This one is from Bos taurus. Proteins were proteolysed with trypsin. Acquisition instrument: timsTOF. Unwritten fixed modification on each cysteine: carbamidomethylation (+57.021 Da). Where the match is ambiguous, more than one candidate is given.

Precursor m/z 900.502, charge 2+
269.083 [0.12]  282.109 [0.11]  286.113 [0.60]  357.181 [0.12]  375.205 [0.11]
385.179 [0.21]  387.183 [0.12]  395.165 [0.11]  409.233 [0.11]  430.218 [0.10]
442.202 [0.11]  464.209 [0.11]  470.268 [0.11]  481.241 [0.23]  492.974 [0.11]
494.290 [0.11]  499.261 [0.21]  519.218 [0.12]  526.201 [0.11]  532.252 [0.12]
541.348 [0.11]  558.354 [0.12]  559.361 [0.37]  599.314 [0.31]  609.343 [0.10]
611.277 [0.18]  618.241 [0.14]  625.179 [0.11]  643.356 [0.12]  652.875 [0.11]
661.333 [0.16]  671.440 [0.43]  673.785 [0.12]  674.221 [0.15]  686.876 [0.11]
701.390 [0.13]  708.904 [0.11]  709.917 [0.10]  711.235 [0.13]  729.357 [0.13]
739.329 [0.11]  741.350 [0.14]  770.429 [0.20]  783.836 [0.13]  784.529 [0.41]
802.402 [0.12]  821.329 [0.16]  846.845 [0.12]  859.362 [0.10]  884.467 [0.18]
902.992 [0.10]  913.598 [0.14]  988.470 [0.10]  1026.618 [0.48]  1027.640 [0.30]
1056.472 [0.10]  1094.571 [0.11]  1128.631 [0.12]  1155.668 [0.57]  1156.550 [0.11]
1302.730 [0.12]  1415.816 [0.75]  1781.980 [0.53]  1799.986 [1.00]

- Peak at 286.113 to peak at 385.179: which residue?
  Delta = 99.066; match: valine (V) (residue mass 99.068).

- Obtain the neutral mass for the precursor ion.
  1798.989 Da, the result of (m/z minus 1.00728) times 2.

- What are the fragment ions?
  b3-NH3 (269.083), b3 (286.113), b4 (385.179), b5-NH3 (481.241), int(FENQ) (519.218), y5 (558.354), y11-NH3^2 (643.356), y6 (671.440), y7 (784.529), y9 (1026.618), y10 (1155.668), y11 (1302.730), y12 (1415.816), precursor (1799.986)

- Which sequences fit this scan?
  #1 NNGVLFENQLLQIGLK	99%

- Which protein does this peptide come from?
  AP-2 complex subunit alpha-2 (AP2A2, Q0VCK5), residues 712 to 727.

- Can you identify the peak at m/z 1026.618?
  What appears at m/z 1026.618 is y9, namely the last 9 residues (NQLLQIGLK), charge 1+.

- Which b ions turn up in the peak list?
  b3 and b4.

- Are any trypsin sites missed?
  Missed sites: 0.